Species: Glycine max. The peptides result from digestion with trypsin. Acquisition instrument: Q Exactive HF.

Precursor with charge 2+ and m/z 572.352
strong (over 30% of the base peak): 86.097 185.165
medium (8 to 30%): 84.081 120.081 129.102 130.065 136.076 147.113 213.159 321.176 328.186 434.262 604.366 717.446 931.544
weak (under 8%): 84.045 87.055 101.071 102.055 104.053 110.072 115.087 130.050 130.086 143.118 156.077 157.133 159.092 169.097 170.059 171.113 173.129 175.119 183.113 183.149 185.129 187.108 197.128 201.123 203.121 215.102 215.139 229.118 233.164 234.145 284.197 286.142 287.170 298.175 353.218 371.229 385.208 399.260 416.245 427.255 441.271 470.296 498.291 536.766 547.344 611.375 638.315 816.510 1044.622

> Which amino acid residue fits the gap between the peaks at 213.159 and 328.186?
The gap amounts to 115.027; the matching residue is aspartate (D) at residue mass 115.027.

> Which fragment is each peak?
147.11 y1 +K
234.15 y2 +S
321.18 y3 +S
434.26 y4 +L
547.34 y5 +L
604.37 y6 +G
717.45 y7 +L
931.54 y9 +DV
1044.62 y10 +L
213.16 b2 +VL
328.19 b3 +D
427.26 b4 +V
129.10 y1-18
130.09 y1-17
416.25 y4-18
185.17 a2
399.26 a4
143.12 internal-LG-28
171.11 internal-LG
173.13 internal-LS-28
183.11 internal-LS-18
187.11 internal-DV-28
201.12 internal-LS
215.10 internal-DV
229.12 internal-LD
284.20 internal-LGL
371.23 internal-GLLS
385.21 internal-DVLG
441.27 internal-LDVL
84.08 immonium K-17
86.10 immonium L/I

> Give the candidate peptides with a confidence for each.
VLDVLGLLSSK - very strong

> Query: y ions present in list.
y1, y2, y3, y4, y5, y6, y7, y9 and y10.

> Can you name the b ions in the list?
b2, b3 and b4.

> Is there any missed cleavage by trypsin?
No.